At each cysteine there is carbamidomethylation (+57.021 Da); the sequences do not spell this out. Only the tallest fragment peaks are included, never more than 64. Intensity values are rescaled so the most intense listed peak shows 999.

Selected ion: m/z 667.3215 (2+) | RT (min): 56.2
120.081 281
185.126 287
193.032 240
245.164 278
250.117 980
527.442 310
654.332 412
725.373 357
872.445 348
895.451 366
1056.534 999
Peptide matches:
* NYPSFAAFFNR (prob. 0.90)
Modified residues: none; Formula: C64H84N16O16; Calculated monoisotopic mass: 1332.6251 Da; Mass error: +2.5 ppm; Explained intensity: 70%; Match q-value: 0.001; Source protein: Phosphatidylserine decarboxylase proenzyme, mitochondrial (psd-1, Q10949); Taxon: Caenorhabditis elegans; Residues whose order the peaks leave open: N1-Y2, P3-S4, A7-R11
Interpreted peaks: 120.08: immonium F, 250.12: a2, 654.33: y5, 725.37: y6, 872.45: y7, 1056.53: y9

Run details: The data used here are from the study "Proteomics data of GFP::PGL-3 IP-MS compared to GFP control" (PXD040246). Sample species: Caenorhabditis elegans. Recorded for this sample: material: embryos; treatment: heat stress (26 °C); extract: GFP-Trap immunoprecipitation. enzyme=trypsin. Peptides were fragmented with HCD and the spectra were recorded on Orbitrap Exploris 480.